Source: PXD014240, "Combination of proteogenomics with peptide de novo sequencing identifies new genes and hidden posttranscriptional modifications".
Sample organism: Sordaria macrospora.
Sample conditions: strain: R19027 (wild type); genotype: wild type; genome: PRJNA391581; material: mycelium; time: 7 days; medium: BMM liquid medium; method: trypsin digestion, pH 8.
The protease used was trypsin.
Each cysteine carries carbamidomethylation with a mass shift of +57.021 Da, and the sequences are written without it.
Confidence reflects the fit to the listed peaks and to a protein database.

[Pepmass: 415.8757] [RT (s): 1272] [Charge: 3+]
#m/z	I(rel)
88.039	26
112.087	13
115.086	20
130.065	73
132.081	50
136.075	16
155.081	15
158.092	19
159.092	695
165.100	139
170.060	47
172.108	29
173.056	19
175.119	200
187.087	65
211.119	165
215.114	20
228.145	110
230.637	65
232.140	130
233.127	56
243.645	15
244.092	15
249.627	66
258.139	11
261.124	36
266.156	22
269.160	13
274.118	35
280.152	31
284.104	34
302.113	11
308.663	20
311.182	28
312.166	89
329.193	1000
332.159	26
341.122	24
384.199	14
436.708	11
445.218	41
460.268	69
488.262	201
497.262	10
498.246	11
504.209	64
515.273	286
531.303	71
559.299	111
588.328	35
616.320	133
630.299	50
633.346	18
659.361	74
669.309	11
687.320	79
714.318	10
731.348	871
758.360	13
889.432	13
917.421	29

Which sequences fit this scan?
ARPYAGDWPGR (confidence 0.99)

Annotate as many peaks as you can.
88.039 -> D immonium; 112.087 -> R-NH3 immonium; 136.075 -> Y immonium; 155.081 -> int PG; 158.092 -> y1-NH3; 159.092 -> W immonium; 165.100 -> y3²⁺; 173.056 -> int GD; 175.119 -> y1; 211.119 -> b2-NH3; 215.114 -> y2-NH3; 228.145 -> b2; 232.140 -> y2; 233.127 -> int PY-CO; 244.092 -> int AGD; 249.627 -> y4-NH3²⁺; 258.139 -> y4²⁺; 261.124 -> int PY; 274.118 -> int DW-CO; 280.152 -> b5²⁺; 302.113 -> int DW; 308.663 -> b6²⁺; 311.182 -> y3-H2O; 312.166 -> y3-NH3; 329.193 -> y3; 332.159 -> int PYA; 460.268 -> a4; 488.262 -> b4; 497.262 -> y4-H2O; 498.246 -> y4-NH3; 504.209 -> int PYAGD; 515.273 -> y4; 531.303 -> a5; 559.299 -> b5; 588.328 -> a6; 616.320 -> b6; 630.299 -> y5; 669.309 -> y6-H2O; 687.320 -> y6; 714.318 -> b7-NH3; 731.348 -> b7; 758.360 -> y7; 889.432 -> a8; 917.421 -> b8

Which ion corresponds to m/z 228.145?
Peak at m/z 228.145, assigned b2: the first 2 residues (AR), charge 1+.